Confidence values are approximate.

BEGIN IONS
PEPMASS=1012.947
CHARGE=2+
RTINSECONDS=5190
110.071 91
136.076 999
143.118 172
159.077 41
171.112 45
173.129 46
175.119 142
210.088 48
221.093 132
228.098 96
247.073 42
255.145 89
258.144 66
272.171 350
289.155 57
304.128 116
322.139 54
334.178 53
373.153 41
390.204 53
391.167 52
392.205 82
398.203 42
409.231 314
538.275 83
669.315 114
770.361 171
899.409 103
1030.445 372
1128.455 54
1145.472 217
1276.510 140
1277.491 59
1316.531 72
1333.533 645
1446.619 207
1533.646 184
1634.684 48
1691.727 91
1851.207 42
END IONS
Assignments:
y1 +R: 175.119
y2 +P: 272.171
y3 +H: 409.231
y4 +E: 538.275
y5 +M: 669.315
y6 +T: 770.361
y7 +E: 899.409
y8 +M: 1030.445
y9 +D: 1145.472
y10 +M: 1276.510
y11 +G: 1333.533
y12 +L: 1446.619
y13 +S: 1533.646
y14 +T: 1634.684
y15 +G: 1691.727
b2 +GL: 171.112
b3 +Y: 334.178
y2-NH3: 255.145
y3-NH3: 392.205
y9-NH3: 1128.455
a2: 143.118
internal-GT: 159.077
internal-YG: 221.093
internal-MD: 247.073
internal-SLG: 258.144
internal-YGT-H2O: 304.128
internal-YGT: 322.139
Imm-H: 110.071
Imm-Y: 136.076
Possible peptides: {"GLYGTSLGMDMETMEHPR": "99%"}
Elemental formula: C84H133N23O29S3
Calculated monoisotopic mass: 2023.8802 Da
Bonds covered: 16 of 17
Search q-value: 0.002
Order taken from the database: G1-L2

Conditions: The sample was sourced from Haloferax volcanii. Recorded for this sample: material: cytoplasmic extract, nickel affinity eluate; extract: His6-tag co-affinity isolation, tryptic digest. The proteins underwent trypsin digestion. How were the spectra acquired? On LTQ Orbitrap Velos, using HCD.